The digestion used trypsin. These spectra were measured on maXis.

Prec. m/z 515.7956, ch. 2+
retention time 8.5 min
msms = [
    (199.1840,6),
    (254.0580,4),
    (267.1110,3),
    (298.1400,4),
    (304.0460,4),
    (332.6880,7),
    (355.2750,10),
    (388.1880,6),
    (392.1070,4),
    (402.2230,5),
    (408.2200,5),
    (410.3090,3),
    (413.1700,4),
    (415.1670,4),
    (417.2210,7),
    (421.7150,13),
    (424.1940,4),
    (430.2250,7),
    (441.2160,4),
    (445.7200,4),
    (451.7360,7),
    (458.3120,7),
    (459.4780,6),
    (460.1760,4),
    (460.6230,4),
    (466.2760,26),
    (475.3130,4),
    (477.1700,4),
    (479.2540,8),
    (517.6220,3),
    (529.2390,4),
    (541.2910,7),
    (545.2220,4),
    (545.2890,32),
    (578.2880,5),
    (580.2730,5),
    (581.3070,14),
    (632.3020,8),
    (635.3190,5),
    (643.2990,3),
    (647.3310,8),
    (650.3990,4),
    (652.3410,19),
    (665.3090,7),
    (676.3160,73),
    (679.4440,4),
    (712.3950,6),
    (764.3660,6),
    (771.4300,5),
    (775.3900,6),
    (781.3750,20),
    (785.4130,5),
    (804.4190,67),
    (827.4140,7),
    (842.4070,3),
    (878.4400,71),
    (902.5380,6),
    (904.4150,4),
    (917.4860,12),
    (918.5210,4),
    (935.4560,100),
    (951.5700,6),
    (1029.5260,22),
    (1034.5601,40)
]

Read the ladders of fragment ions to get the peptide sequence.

The uncharged mass of the precursor at m/z 515.7956 (2+) is 1029.577 Da.

From the C-terminus, the y series, with water plus one proton (19.018) as its origin:
y ion 417.2210: +398.2032 = residues left unassigned
y ion 545.2890: +128.0680 = Q
y ion 676.3160: +131.0270 = M
y ion 804.4190: +128.1030 = K
y ion 917.4860: +113.0670 = L/I
Subtract the last y ion from the whole peptide (MH+): 113.10 = L/I

Combined: LLKMQ<398.2032>. These steps give only the mass of each gap. L is written for L/I.

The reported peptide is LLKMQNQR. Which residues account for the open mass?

- NQR: calculated 398.203, observed 398.2032
Total: 1029.575 Da calculated, 1029.577 Da from the precursor.

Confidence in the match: 99%
Peak labels:
199.18  a2
355.28  b3
417.22  y3
545.29  y4
676.32  y5
804.42  y6
917.49  y7